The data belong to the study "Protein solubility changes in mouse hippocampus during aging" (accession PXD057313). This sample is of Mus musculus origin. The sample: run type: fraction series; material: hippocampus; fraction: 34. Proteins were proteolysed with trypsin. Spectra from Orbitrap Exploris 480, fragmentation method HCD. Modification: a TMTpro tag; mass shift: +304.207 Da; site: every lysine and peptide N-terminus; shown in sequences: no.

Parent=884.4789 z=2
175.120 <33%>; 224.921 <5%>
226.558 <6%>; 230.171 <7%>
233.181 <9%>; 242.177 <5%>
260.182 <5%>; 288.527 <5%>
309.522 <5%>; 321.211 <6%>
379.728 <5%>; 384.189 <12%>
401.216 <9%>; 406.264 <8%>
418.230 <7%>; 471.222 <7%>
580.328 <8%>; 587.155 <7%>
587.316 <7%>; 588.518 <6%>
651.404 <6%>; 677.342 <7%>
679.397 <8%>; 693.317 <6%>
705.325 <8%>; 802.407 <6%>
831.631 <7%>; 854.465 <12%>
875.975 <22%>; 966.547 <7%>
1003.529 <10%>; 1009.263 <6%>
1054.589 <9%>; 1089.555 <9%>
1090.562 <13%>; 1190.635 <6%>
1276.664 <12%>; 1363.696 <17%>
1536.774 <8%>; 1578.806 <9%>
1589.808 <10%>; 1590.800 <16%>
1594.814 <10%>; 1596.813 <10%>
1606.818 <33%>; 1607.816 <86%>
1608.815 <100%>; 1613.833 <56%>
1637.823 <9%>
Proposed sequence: TSSVSSISQVSPER
Probability correct: 0.99
Theoretical neutral mass: 1766.9335 Da | Explained intensity: 20% | Cleavages seen: 7 of 13 | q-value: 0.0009 | Source protein: Phosphatidylinositol 4-kinase alpha (Pi4ka, E9Q3L2) | Location: 258-271 | Protein's organism: Mus musculus | Neutral mass: 1766.943 Da | Residues whose order the peaks leave open: S5-I7, S8-Q9, V10-S11, P12-E13
Ions assigned:
ion	m/z
y1	175.120
y3-NH3	384.189
y3	401.216
b1	406.264
y4-NH3	471.222
b3	580.328
y5	587.316
a4	651.404
b4	679.397
y7	802.407
b7	966.547
y10	1089.555
y10 13C	1090.562